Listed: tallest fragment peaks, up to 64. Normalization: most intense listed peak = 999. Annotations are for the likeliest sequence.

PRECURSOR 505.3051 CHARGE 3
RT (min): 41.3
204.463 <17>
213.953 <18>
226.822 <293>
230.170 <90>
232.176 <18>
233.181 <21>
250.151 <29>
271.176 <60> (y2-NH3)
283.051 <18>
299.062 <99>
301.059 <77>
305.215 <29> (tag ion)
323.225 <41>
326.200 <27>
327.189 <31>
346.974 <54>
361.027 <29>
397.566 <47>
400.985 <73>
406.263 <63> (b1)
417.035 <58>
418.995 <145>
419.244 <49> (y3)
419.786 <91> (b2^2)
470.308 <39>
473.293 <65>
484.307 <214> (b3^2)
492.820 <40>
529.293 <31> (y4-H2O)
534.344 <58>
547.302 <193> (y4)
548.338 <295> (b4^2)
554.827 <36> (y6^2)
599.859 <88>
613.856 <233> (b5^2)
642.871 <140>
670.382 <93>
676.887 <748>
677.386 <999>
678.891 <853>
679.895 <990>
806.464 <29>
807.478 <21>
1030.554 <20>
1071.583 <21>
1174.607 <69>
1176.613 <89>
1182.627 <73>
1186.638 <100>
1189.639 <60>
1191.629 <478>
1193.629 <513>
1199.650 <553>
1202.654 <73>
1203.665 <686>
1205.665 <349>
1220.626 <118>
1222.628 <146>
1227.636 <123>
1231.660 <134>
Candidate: (+304.21)-TK(+304.21)EQMIR (0.90)
Calculated monoisotopic mass: 1512.8943 Da | Error: -0.6 ppm | Backbone bonds with an ion: 5 of 6 | Order not shown by the fragments: I6-R7

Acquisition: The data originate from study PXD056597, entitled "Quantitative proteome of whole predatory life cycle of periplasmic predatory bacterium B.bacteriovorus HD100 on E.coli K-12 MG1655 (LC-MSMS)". The origin of the sample is Bdellovibrio bacteriovorus HD100. Sample details: strain: HD100 and K-12 MG1655; material: cell pellet; genotype: wild type; medium: Ca/HEPES buffer. Digested with trypsin. MS/MS acquired on Orbitrap Fusion Lumos.